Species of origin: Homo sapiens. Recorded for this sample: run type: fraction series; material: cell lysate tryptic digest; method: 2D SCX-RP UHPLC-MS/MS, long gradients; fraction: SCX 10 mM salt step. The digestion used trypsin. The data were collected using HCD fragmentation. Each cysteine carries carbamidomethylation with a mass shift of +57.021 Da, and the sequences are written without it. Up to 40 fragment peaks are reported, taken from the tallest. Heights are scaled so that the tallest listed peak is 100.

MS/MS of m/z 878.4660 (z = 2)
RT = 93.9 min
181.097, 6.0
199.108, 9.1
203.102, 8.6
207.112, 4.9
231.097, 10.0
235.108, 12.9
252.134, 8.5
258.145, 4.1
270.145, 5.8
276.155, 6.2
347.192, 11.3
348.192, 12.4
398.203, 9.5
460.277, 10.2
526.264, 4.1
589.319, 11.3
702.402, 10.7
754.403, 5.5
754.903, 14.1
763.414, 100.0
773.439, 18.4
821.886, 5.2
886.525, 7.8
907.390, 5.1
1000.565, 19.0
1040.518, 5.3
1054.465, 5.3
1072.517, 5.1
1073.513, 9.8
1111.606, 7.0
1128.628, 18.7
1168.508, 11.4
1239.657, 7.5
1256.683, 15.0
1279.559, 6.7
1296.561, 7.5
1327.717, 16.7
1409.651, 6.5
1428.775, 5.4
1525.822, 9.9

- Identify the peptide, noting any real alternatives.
  TEPTAQQNLALQ(deam)LAEK (high, 99%)

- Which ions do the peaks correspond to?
  - 276.16: y2
- 347.19: y3
- 460.28: y4
- 589.32: y5
- 702.40: y6
- 773.44: y7
- 886.53: y8
- 1000.57: y9
- 1128.63: y10
- 1256.68: y11
- 1327.72: y12
- 1428.78: y13
- 1525.82: y14
- 763.41: y14^2+
- 231.10: b2
- 258.15: y2-18
- 1111.61: y10-17
- 1239.66: y11-17
- 754.40: y14-18^2+
- 754.90: y14-17^2+
- 203.10: a2
- 181.10: internal PT-18
- 199.11: internal PT
- 252.13: internal PTA-18
- 270.15: internal PTA
- 398.20: internal PTAQ
- 526.26: internal PTAQQ

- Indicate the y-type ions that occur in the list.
  y2, y3, y4, y5, y6, y7, y8, y9, y10, y11, y12, y13 and y14.